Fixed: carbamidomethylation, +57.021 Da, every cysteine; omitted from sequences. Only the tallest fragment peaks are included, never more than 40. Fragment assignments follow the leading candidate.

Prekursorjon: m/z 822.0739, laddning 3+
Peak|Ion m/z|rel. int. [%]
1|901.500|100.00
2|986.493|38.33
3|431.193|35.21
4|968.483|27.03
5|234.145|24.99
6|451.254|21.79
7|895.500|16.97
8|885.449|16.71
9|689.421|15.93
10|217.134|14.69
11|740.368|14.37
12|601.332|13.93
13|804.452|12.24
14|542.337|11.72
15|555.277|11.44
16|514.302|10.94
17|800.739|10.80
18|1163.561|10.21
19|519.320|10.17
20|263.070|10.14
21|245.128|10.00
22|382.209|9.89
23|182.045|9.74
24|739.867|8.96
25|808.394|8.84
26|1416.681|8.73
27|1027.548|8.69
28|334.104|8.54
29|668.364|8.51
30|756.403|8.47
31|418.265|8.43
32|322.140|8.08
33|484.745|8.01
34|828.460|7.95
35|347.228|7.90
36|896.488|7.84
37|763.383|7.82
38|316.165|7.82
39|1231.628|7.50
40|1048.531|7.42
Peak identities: 234.145 y2 +SK, 347.228 y3 +I, 418.265 y4 +A, 519.320 y5 +T, 689.421 y7 +GL, 804.452 y8 +N[Deamidated], 901.500 y9 +P, 451.254 y9(2+), 1048.531 y10 +M[Oxidation], 1163.561 y11 +D, 739.867 y14(2+) +PFA, 382.209 b4, 756.403 b7 +LNF, 885.449 b8 +E, 986.493 b9 +T, 1416.681 b13, 968.483 b9-18, 800.739 parent-64(3+), 217.134 internal-PF-28, 245.128 internal-PF, 263.070 internal-DM[Oxidation], 316.165 internal-PFA, 431.193 internal-PFAD, 555.277 internal-PN[Deamidated]GLTA, 740.368 y14(2+) M+1
Peptide matches:
- LPGNLNFETPFADM[Oxidation]PN[Deamidated]GLTAISK (confidence 99%)
Modifications: oxidation on M14 and deamidation on N16 | Elemental formula: C110H170N26O36S | Share of listed intensity explained: 76% | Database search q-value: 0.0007 | Observed mass: 2463.200 Da

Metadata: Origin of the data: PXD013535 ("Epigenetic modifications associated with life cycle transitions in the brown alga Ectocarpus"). Organism(s): Ectocarpus siliculosus. The enzyme used for digestion was trypsin. Acquisition: HCD on Q Exactive HF-X.